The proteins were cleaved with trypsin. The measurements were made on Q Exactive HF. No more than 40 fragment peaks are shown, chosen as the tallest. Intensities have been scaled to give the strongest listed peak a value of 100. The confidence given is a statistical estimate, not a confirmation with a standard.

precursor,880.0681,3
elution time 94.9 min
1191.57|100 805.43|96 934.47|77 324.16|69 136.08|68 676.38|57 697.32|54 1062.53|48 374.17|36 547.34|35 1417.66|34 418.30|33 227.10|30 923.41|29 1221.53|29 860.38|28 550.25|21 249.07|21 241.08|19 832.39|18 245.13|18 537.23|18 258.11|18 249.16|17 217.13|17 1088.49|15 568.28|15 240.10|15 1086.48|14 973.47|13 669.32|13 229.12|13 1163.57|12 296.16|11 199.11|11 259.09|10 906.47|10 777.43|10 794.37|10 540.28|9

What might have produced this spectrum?
[+304.2071]-IEEEEQEPEPPEPFEYIDD, almost certain, 99%

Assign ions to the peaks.
imm(Y) at 136.08 | int. EP-CO at 199.11 | int. PF-CO at 217.13 | int. EP at 227.10 | int. ID at 229.12 | int. EQ-H2O at 240.10 | int. EE-H2O at 241.08 | int. PF at 245.13 | y2 at 249.07 | int. EQ at 258.11 | int. EE at 259.09 | int. PEP at 324.16 | int. EPF at 374.17 | b1 at 418.30 | int. PFEY at 537.23 | b2 at 547.34 | int. PEPPE at 550.25 | int. PPEPF at 568.28 | b3 at 676.38 | int. PPEPFE at 697.32 | a4 at 777.43 | b4 at 805.43 | a5 at 906.47 | b5 at 934.47 | b6 at 1062.53 | a7 at 1163.57 | b7 at 1191.57 | y10 at 1221.53 | b9 at 1417.66

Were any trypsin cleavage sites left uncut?
No, none.

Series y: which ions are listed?
y2 and y10.

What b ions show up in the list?
b1, b2, b3, b4, b5, b6, b7 and b9.